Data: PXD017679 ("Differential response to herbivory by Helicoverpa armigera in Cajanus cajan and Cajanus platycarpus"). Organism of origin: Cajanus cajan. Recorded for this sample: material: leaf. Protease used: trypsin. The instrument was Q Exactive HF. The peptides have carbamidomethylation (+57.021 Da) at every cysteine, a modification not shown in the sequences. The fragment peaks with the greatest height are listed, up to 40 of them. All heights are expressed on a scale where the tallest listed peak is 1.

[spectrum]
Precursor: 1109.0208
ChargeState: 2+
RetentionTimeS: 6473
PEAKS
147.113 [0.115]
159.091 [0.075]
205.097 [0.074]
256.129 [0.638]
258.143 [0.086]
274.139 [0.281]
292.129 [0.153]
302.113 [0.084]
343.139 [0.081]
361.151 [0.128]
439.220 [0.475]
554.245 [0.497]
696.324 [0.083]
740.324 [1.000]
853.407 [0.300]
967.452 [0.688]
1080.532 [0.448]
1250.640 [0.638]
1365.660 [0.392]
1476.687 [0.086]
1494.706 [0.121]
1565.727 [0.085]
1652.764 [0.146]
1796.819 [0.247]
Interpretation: SSVFGSSAEDGLLNIWDYEK (prob. 0.99)
PTMs: none
Chemical formula: C99H145N23O35
Explained intensity: 95%
Bond coverage: 13 of 19
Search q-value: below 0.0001
From protein: WD-40 repeat-containing protein MSI4 (KK1_014737, A0A151SWX9)
Position in protein: 378-397
Measured neutral mass: 2216.027 Da
Residues the ladder does not order: S1-V3, G5-S6, S7-A8, G11-L12, Y18-E19
Peaks accounted for: 147.113 is y1 | 159.091 is imm(W) | 205.097 is internal FG | 256.129 is b3-H2O | 258.143 is y2-H2O | 274.139 is b3 | 292.129 is internal FGS | 302.113 is internal WD | 439.220 is y3 | 554.245 is y4 | 740.324 is y5 | 853.407 is y6 | 967.452 is y7 | 1080.532 is y8 | 1250.640 is y10 | 1365.660 is y11 | 1476.687 is y12-H2O | 1494.706 is y12 | 1652.764 is y14 | 1796.819 is y16